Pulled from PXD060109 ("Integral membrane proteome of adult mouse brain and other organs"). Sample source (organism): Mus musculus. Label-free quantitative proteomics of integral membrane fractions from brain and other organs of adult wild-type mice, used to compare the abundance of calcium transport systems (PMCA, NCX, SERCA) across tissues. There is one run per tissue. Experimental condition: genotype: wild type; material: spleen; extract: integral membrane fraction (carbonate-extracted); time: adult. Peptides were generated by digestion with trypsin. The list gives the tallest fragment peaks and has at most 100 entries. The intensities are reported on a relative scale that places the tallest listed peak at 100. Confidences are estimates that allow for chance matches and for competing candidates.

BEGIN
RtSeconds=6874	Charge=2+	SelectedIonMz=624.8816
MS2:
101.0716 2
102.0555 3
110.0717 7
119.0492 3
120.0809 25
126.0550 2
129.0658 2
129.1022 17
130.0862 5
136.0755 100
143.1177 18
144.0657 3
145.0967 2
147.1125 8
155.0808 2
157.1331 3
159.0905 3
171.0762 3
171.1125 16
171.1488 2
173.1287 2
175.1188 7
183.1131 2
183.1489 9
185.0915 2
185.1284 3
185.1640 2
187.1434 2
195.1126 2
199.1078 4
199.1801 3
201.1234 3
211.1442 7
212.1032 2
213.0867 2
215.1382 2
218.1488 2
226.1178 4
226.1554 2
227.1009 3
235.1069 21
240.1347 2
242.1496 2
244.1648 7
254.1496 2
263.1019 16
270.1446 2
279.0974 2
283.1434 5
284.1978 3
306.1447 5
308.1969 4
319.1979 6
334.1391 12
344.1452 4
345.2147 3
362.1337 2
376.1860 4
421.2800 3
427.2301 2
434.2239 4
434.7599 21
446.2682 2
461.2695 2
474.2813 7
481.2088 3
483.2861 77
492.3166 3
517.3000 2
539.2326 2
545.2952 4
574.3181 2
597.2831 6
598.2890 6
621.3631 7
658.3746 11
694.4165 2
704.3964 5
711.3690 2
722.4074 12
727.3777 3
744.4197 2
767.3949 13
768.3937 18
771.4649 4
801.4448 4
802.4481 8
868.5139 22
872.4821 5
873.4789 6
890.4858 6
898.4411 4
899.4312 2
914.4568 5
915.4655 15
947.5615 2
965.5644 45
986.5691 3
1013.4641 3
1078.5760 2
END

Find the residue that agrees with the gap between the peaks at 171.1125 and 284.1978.
Gap of 113.0853 observed, consistent with residue mass 113.0841 for leucine or isoleucine (L/I).

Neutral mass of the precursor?
Applying (m/z − 1.00728) × 2 yields 1247.749 Da.

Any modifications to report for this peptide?
No modification to report.

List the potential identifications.
GIIPPILAETPK
Assignment confidence: very strong
Alternative assignments: none close

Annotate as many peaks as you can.
- y1, 147.1125
- y2, 244.1648
- y3, 345.2147
- y5, 545.2952
- y6, 658.3746
- y7, 771.4649
- y8, 868.5139
- y8^2, 434.7599
- y9, 965.5644
- y9^2, 483.2861
- b2, 171.1125
- b3, 284.1978
- y1-H2O, 129.1022
- y1-NH3, 130.0862
- y2-H2O, 226.1554
- y9-H2O, 947.5615
- y9-H2O^2, 474.2813
- a2, 143.1177
- internal-IPP, 308.1969
- internal-IIPP, 421.2800
- internal-PPILA, 492.3166
- internal-PPILAE, 621.3631
- immonium E, 102.0555